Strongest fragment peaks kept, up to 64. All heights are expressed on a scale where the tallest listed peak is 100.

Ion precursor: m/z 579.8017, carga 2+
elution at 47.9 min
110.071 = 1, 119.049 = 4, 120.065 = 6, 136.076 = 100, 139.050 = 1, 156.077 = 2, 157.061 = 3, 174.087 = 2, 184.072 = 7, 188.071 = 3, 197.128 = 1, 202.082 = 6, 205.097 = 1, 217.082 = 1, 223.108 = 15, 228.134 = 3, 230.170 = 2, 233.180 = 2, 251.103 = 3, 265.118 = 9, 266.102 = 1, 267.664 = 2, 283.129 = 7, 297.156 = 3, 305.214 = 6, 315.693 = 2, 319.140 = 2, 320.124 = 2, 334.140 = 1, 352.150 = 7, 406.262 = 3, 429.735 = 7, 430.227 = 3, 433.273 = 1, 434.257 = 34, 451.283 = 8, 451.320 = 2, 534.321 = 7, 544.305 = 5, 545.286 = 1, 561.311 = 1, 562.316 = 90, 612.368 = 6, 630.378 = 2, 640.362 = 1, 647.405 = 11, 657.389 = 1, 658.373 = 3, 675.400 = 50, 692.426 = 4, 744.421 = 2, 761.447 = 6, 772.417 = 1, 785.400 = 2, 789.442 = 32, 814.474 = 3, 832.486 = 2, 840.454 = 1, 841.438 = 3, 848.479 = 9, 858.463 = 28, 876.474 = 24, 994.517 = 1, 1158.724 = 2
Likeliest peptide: [TMTpro]-EQLNSYT (confident)
Modifications: a TMTpro tag on the N-terminus
Elemental formula: C44[13C]7H80N10[15N]2O18
Calculated monoisotopic mass: 1157.5889 Da
Bonds covered: 6 of 6
Order taken from the database: none
Assigned peaks: 120.065 (y1), 136.076 (immonium Y), 174.087 (internal NS-28), 184.072 (internal NS-18), 202.082 (internal NS), 223.108 (internal SY-28), 228.134 (internal LN), 251.103 (internal SY), 265.118 (y2-18), 283.129 (y2), 305.214 (cleaved tag), 352.150 (y3-18), 406.262 (a1), 434.257 (b1), 534.321 (a2), 544.305 (b2-18), 545.286 (b2-17), 562.316 (b2), 647.405 (a3), 657.389 (b3-18), 658.373 (b3-17), 675.400 (b3), 761.447 (a4), 772.417 (b4-17), 789.442 (b4), 848.479 (a5), 858.463 (b5-18), 876.474 (b5)

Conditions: Origin (species): Rattus norvegicus. The sample: material: hippocampus; time: aged (70 weeks old at start); tmt mix: ethanol gavage and water gavage rats; fraction: 14. The peptides result from digestion with trypsin. Instrument for these spectra: Q Exactive HF.